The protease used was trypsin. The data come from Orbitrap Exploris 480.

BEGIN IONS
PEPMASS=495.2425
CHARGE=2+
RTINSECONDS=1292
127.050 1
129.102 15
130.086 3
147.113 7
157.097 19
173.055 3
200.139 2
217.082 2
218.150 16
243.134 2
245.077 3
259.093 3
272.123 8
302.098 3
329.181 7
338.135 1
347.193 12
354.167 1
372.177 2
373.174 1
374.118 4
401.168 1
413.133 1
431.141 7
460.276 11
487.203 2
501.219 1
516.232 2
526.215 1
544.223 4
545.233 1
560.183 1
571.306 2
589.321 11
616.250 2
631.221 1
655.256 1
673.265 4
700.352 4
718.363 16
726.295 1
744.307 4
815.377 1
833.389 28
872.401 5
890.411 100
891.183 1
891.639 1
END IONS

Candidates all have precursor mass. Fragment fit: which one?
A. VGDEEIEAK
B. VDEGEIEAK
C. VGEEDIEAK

Select A (VGDEEIEAK). Matched b and y ion counts: 11 for A, 7 for B and 7 for C.

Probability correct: 99%
What each peak is: 890.41 y8, 833.39 y7, 157.10 b2, 718.36 y6, 218.15 y2, 129.10 a2, 347.19 y3, 460.28 y4, 589.32 y5, 272.12 b3, 329.18 y3-H2O, 431.14 int(GDEE), 147.11 y1, 872.40 y8-H2O, 374.12 int(DEE), 700.35 y6-H2O, 245.08 int(DE), 130.09 y1-NH3, 302.10 int(GDE), 173.06 int(GD), 259.09 int(EE), 487.20 int(DEEI), 372.18 int(EEI), 200.14 y2-H2O, 217.08 int(DE-CO), 571.31 y5-H2O, 243.13 int(EI), 354.17 int(EEI-H2O), 373.17 a4, 401.17 b4, 501.22 int(EEIE), 815.38 y7-H2O